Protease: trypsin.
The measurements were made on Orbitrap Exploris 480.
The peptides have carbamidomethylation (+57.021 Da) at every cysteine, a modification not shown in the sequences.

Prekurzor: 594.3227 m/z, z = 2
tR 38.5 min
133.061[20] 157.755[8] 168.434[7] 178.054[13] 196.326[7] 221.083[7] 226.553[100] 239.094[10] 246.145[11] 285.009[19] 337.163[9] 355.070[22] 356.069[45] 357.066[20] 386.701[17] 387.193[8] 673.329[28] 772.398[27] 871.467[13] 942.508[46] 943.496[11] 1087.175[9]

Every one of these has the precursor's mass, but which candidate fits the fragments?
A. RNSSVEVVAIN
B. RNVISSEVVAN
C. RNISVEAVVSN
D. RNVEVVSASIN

Final answer: A, RNSSVEVVAIN.

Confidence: confident
Identified fragments: y(1) = 133.061 | y(2) = 246.145 | b(6)^2 = 337.163 | b(7)^2 = 386.701 | b(6) = 673.329 | b(7) = 772.398 | b(8) = 871.467 | b(9) = 942.508